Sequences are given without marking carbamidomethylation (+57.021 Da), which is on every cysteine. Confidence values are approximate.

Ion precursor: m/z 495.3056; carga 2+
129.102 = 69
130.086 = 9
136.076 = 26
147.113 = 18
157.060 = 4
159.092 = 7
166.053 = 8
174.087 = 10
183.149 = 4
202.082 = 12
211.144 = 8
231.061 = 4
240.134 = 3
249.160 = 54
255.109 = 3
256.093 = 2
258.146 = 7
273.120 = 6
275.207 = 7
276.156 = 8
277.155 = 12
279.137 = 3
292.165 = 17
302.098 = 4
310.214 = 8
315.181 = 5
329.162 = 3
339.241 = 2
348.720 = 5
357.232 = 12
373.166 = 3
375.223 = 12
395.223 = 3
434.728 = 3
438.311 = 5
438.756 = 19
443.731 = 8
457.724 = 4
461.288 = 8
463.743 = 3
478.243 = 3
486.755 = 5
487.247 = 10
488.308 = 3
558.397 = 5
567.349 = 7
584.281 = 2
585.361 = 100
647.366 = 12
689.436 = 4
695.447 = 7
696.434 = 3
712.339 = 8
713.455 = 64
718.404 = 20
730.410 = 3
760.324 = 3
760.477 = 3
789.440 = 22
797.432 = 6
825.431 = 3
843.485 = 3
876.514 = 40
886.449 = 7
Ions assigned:
147.113  y1
276.156  y2
375.223  y3
488.308  y4
585.361  y5
713.455  y6
357.232  y6²⁺
876.514  y7
277.155  b2
129.102  y1-H2O
130.086  y1-NH3
258.146  y2-H2O
567.349  y5-H2O
695.447  y6-H2O
249.160  a2
183.149  internal PI-CO
211.144  internal PI
292.165  internal YK
310.214  internal PIV
339.241  internal KPI
438.311  internal KPIV
136.076  imm. Y
Interpretation: IYKPIVEK [0.99]
Modifications: none
Monoisotopic mass: 988.5957 Da
Precursor error: +0.9 ppm
Cleavages seen: 7 of 7
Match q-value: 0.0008
Measured neutral mass: 988.597 Da

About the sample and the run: The sample: run type: standard; material: synthetic tryptic peptide pool. For these measurements the instrument was Orbitrap Fusion ETD and fragmentation was done by HCD. Source: synthetic peptides.